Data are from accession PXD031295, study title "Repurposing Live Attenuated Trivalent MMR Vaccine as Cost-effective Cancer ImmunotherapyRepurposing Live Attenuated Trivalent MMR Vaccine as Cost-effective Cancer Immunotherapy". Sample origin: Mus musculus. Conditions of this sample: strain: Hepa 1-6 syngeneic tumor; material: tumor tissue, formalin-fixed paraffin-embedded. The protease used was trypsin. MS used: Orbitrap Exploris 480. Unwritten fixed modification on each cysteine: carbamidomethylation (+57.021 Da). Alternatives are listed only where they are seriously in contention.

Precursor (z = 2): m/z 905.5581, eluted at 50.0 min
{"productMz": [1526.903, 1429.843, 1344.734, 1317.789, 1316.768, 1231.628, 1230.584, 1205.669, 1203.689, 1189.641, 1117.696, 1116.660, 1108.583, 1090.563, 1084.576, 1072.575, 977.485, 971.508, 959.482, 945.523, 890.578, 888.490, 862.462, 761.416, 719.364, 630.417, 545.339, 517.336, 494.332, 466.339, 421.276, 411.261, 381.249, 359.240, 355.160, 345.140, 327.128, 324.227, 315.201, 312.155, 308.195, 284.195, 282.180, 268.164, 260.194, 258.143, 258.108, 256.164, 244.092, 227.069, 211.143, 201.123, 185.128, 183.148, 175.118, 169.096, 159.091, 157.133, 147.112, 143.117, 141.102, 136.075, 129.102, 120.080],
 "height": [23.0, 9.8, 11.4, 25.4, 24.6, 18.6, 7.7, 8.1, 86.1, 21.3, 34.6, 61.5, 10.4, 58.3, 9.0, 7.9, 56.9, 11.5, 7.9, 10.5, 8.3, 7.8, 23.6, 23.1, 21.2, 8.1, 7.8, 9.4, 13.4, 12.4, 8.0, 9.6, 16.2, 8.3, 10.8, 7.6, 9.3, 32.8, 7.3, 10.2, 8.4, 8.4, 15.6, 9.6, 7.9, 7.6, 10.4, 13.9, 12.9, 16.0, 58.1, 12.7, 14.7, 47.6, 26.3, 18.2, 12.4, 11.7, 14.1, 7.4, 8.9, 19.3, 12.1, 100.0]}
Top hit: LGLPLLSPEFLLTGVLK
Match confidence: firm
Modifications: none
Error: +0.0 ppm
Source protein: Mediator of DNA damage checkpoint protein 1 (Mdc1, Q5PSV9)
Position in protein: 1673-1689
Organism: Mus musculus
Order taken from the database: L1-L3, P8-E9, F10-L11, T13-V15
Assignments: 120.08 (imm(F)); 129.10 (y(1)-H2O); 143.12 (a(2)); 147.11 (y(1)); 258.14 (internal TGV); 260.19 (y(2)); 268.16 (internal GLP); 284.20 (b(3)); 324.23 (internal LPL); 381.25 (b(4)); 411.26 (internal PLLS); 466.34 (a(5)); 494.33 (b(5)); 517.34 (y(5)); 630.42 (y(6)); 890.58 (y(8)); 1116.66 (y(10)); 1203.69 (y(11)); 1316.77 (y(12)); 1429.84 (y(13)); 1526.90 (y(14))